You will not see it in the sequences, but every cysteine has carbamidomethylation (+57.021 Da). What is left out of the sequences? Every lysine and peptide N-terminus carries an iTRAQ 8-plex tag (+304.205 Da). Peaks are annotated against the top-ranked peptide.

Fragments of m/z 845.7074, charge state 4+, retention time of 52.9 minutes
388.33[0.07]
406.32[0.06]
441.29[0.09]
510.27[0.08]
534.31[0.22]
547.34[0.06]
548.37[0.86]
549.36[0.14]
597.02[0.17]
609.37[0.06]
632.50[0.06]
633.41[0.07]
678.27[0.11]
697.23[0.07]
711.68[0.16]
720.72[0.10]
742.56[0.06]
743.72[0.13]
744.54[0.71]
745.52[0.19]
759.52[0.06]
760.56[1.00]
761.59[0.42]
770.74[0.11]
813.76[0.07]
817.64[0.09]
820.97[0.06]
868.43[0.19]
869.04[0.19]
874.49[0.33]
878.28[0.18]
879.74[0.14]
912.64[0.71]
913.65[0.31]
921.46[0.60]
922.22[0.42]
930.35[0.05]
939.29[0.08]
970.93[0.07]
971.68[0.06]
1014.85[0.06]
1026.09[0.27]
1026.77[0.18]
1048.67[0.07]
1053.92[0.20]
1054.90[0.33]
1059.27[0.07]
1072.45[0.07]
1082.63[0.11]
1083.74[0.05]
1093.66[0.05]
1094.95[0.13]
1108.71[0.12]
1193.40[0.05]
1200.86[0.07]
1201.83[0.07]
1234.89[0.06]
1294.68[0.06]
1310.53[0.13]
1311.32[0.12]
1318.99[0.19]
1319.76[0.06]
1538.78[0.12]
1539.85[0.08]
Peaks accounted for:
548.37	y2 +PK
760.56	y4 +PD
597.02	y5++ +K
632.50	y6++ +A
697.23	y7++ +E
770.74	y8++ +M[+15.9949]
820.97	y9++ +T
878.28	y10++ +N
1014.85	y13++ +SVS
1234.89	y17++
1318.99	y19++ +PA
879.74	y19+++
406.32	b1 +T
534.31	b2 +Q
744.54	b4 +PI
912.64	b6 +PA
1108.71	b8 +PV
720.72	b11++ +EDS
1538.78	b12 +V
813.76	b13++ +S
1059.27	b17++
1094.95	b18++ +A
742.56	y4-H2O
711.68	b11-H2O++
921.46	y11++ or b15++
549.36	y2 isotope
745.52	b4 isotope
761.59	y4 isotope
913.65	b6 isotope
ID: TQPIPAPVEDSVSNTM[+15.9949]EAKPDPK
How sure: 99%
Alternatives: none close
Formula: C126[13C]21H243N36[15N]3O48S
Protein: Cytoskeleton-associated protein 5 (Ckap5, A0A8I6ALB1)
Protein positions: 1103-1125

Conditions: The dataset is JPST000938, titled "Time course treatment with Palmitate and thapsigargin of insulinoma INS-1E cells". Organism(s): Rattus rattus. Sample conditions: material: INS-1E insulinoma cells; strain: INS-1E. Enzyme: trypsin. For these measurements the instrument was LTQ Orbitrap Velos and fragmentation was done by CID. Fragment tolerance: 0.5 m/z.